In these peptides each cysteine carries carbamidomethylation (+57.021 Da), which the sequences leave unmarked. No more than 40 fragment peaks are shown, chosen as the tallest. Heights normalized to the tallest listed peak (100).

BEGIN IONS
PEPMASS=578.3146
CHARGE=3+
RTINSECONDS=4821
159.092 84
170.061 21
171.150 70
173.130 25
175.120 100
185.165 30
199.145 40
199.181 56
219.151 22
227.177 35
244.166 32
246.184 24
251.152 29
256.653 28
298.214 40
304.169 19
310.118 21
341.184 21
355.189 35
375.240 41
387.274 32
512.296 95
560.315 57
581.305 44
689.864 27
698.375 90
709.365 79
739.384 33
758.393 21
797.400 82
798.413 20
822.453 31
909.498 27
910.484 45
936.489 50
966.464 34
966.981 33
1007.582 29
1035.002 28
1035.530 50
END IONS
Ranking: {"[+42.0106]-GDRPLQLNVWHSIR": "fair"}
Marked peaks: 159.092 is imm W, 175.120 is y1, 256.653 is y4^2, 355.189 is b6^2, 375.240 is y3, 512.296 is y4, 581.305 is b5, 698.375 is y5, 709.365 is b6, 822.453 is b7, 936.489 is b8

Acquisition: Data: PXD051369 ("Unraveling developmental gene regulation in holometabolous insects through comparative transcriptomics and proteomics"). In terms of species, the sample is from Bombyx mori. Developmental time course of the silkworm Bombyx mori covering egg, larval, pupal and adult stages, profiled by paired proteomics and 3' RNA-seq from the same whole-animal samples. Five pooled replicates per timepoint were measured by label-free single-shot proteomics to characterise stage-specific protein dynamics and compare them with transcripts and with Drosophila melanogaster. Conditions of this sample: material: whole animal; time: pupa, day 3 post-pupation; stage: pupa. Enzyme: trypsin. Which instrument and fragmentation? Orbitrap Exploris 480 and HCD.